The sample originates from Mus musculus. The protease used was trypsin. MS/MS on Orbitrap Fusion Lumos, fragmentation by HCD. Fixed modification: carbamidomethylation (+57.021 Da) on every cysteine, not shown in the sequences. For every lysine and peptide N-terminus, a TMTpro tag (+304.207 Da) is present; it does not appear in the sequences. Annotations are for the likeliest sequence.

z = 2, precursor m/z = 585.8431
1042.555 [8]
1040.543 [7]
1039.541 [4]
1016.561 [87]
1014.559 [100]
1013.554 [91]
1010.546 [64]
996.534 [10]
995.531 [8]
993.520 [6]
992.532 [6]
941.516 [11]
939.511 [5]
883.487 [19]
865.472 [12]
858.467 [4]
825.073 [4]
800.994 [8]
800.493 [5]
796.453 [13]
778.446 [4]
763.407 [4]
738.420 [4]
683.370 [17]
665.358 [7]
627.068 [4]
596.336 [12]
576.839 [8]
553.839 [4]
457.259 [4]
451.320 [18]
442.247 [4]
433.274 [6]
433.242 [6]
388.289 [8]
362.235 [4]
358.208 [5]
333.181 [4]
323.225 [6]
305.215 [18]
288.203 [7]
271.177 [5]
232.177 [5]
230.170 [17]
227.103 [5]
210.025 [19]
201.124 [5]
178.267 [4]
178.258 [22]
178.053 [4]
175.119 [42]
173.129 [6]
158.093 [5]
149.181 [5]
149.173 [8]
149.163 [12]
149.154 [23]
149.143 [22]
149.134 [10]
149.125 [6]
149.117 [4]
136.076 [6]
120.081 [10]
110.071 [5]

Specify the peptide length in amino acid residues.
Length: 8 residues.

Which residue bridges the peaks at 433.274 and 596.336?
Subtraction gives 163.062, which matches the residue mass of tyrosine (Y) (163.063).

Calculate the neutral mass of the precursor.
1169.672 Da; that is (m/z − 1.00728) times 2.

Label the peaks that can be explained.
175.119  y1 +R
288.203  y2 +I
738.420  y6
362.235  b1 +G
433.274  b2 +A
596.336  b3 +Y
683.370  b4 +S
796.453  b5 +L
883.487  b6 +S
158.093  y1-NH3
271.177  y2-NH3
358.208  y3-NH3
665.358  b4-H2O
778.446  b5-H2O
865.472  b6-H2O
576.839  p-H2O++
136.076  Imm-Y
305.215  tag ion

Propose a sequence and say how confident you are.
GAYSLSIR (99%)

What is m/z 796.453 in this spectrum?
That peak, m/z 796.453, is b5: the first 5 residues (GAYSL), charge 1+.

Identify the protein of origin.
Tyrosine-protein kinase Fgr (Fgr, P14234), residues 166 to 173; number of other genes with the same peptide: 2.

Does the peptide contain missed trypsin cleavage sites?
No site was missed.